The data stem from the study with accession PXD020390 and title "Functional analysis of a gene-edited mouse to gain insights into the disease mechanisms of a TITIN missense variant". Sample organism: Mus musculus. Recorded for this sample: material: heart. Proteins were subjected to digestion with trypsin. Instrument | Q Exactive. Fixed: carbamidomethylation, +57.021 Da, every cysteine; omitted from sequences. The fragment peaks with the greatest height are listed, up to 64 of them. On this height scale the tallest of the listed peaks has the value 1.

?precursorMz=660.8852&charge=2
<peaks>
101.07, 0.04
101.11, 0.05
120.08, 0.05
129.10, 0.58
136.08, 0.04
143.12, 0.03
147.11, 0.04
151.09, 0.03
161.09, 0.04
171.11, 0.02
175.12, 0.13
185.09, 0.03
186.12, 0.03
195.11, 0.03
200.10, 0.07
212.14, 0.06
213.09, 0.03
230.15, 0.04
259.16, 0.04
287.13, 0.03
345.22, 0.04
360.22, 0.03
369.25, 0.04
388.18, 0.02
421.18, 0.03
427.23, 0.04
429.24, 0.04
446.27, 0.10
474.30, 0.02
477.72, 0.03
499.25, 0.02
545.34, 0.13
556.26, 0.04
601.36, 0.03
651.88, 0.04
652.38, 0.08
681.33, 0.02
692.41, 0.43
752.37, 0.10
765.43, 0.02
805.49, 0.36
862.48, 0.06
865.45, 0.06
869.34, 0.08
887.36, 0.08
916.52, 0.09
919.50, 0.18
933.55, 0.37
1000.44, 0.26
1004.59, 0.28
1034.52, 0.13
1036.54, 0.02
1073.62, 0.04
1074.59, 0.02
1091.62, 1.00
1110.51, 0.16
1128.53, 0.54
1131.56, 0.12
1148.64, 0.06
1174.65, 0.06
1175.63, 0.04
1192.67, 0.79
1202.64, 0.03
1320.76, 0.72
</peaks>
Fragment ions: y1+ +R (175.12) | y3+ +GI (345.22) | y4+ +T (446.27) | y5+ +V (545.34) | y6+ +F (692.41) | y7+ +L (805.49) | y8+ +Q (933.55) | y9+ +A (1004.59) | y10+ +S (1091.62) | y11+ +T (1192.67) | b2+ +KT (230.15) | y4-NH3+ (429.24) | y8-NH3+ (916.52) | y10-NH3+ (1074.59) | y11-H2O+ (1174.65) | y11-NH3+ (1175.63) | b2-H2O+ (212.14) | b5-NH3+ (499.25) | a1+ (101.11) | p-H2O++ (651.88) | p-NH3++ (652.38) | p+ (1320.76) | GI-CO internal (143.12) | GI internal (171.11) | AQ internal (200.10) | SAQ internal (287.13) | LFV internal (360.22) | TSAQ internal (388.18) | Imm-Q (101.07) | Imm-F (120.08)
Assignment: KTSAQLFVTGIR
Match probability: 99%
Calculated mass: 1319.7561 Da | Matched intensity: 63% | Bonds covered: 10 of 11 | Protein match: Titin (Ttn, A2ASS6) | Order taken from the database: G10-I11